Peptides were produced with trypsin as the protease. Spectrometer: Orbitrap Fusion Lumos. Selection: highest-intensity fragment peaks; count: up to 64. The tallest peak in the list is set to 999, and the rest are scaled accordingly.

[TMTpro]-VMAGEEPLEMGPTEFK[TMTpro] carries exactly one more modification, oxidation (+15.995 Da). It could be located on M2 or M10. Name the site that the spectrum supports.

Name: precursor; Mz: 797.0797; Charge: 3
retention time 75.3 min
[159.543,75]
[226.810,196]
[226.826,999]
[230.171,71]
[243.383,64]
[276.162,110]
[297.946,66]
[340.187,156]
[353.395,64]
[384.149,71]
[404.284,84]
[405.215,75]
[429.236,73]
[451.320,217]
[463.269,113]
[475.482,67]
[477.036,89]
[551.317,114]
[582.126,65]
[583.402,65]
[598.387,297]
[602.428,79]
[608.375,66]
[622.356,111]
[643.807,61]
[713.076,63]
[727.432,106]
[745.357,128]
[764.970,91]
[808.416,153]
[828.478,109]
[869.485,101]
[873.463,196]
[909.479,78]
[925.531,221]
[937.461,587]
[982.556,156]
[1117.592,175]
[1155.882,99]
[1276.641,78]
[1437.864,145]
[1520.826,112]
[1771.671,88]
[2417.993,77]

Localization to M2 is in line with b2 at 551.317, b5 at 808.416 and b6 at 937.461; localization to M10 is not. Position of the modification: M2. Written out: [TMTpro]-VM[Oxidation]AGEEPLEMGPTEFK[TMTpro].

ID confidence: 99%
Assignments:
340.187	int EPL
404.284	b1
451.320	y1
463.269	y5++
551.317	b2
598.387	y2
622.356	b3
727.432	y3
808.416	b5
828.478	y4
873.463	b6-CH4SO
925.531	y5
937.461	b6
982.556	y6
1276.641	b9